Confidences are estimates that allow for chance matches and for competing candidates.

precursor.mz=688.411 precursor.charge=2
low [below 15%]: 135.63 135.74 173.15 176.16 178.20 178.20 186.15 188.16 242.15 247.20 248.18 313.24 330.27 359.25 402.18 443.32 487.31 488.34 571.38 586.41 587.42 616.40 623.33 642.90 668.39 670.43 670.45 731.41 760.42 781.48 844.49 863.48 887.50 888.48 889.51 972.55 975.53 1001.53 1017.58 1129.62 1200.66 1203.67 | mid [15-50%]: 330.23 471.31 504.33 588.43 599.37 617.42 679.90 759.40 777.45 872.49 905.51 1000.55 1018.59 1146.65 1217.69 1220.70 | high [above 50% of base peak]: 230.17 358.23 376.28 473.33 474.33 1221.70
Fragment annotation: 230.17 whole tag, 376.28 y1, 358.23 b1, 1018.59 y6, 905.51 y5, 777.45 y4, 471.31 b2, 759.40 b4, 599.37 b3, 504.33 y2, 679.90 prec-NH3²⁺, 330.23 a1, 617.42 y3, 1000.55 b6, 872.49 b5, 888.48 y5-NH3, 731.41 a4, 443.32 a2, 844.49 a5, 571.38 a3, 972.55 a6, 402.18 int IQC[Carbamidomethyl], 487.31 y2-NH3, 242.15 int IQ, 760.42 y4-NH3, 359.25 y1-NH3
First choice: [TMT6plex]-QIQC[Carbamidomethyl]LQK[TMT6plex] 99%
PTMs: a TMT 6/10/11-plex tag on the N-terminus, carbamidomethylation on C4 and a TMT 6/10/11-plex tag on K7
Molecular formula: C54[13C]8H108N14[15N]2O16S
Matched intensity: 54%
Backbone bonds with an ion: 6 of 6
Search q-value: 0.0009
Source protein: cAMP-dependent protein kinase type I-alpha regulatory subunit (Prkar1a, Q9DBC7)
Position in protein: 64-70
Measured neutral mass: 1374.807 Da
Stretches of unproven order: none

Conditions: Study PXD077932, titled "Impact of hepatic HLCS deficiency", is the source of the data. Taxonomy: Mus musculus. Study of how liver-specific loss of the biotin ligase Hlcs, which removes all biotin-dependent carboxylation, changes the liver proteome. Livers of 24 h fasted Hlcs floxed mice injected with eGFP (control) or iCre virus were pooled in one TMT 10-plex set and fractionated into 24 fractions. Sample details: run type: fraction series; material: liver; genotype: Hlcs floxed; time: 24 h fasted; tmt mix: eGFP-injected control and iCre-injected Hlcs liver knockout; fraction: 7. Cleavage enzyme: trypsin. Fragmentation by HCD; spectra measured on Orbitrap Fusion Lumos.